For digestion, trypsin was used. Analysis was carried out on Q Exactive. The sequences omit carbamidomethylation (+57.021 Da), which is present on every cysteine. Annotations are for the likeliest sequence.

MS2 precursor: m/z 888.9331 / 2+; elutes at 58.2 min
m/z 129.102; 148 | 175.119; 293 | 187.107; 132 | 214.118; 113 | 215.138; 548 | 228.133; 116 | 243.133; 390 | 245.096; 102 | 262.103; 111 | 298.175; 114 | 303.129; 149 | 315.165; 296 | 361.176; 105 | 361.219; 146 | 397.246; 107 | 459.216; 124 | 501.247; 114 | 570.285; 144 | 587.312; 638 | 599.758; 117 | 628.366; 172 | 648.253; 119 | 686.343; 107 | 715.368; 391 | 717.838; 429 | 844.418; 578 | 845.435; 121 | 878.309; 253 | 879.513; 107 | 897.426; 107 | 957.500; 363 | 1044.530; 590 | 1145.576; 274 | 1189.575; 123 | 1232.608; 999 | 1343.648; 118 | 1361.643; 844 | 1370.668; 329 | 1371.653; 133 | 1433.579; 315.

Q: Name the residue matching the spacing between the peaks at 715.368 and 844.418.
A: The gap is 129.050, which matches glutamate (E), residue mass 129.043.

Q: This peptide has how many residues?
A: Number of residues: 16.

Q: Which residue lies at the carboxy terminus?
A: Arginine, symbol R.

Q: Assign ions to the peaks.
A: [(175.119, "y1"), (361.219, "y3"), (587.312, "y5"), (715.368, "y6"), (844.418, "y7"), (957.500, "y8"), (1044.530, "y9"), (1145.576, "y10"), (1232.608, "y11"), (1361.643, "y12"), (303.129, "b3"), (570.285, "y5-NH3"), (1343.648, "y12-H2O"), (187.107, "internal SV"), (215.138, "internal IE-CO"), (228.133, "internal NI"), (243.133, "internal IE"), (315.165, "internal SNI")]

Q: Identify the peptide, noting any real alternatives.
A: TSNIESTSIEQPESVR
How sure: high, 99%